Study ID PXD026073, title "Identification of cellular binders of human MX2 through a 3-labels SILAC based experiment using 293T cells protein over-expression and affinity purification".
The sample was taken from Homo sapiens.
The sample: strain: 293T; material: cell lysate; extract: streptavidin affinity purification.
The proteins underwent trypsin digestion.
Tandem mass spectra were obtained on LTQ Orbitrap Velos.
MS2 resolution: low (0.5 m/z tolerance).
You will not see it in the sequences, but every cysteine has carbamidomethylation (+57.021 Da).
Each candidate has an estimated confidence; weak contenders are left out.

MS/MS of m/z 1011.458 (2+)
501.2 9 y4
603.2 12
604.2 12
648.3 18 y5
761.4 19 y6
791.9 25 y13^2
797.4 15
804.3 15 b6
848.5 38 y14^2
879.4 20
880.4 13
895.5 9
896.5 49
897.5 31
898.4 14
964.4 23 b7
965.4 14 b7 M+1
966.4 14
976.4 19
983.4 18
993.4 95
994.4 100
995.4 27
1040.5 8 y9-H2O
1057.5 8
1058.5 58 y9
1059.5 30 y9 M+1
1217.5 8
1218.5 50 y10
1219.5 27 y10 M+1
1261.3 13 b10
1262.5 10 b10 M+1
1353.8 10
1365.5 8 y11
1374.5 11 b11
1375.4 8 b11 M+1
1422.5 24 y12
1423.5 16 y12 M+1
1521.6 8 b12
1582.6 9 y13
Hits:
* YYLCGFCPAELFTNTR(+10.01) 0.99
Modifications: a heavy SILAC label on R16 | Calculated monoisotopic mass: 2020.9051 Da | Species: Homo sapiens | Precursor neutral mass: 2020.901 Da | Order not fixed by the main ion series: P8-E10, T13-R16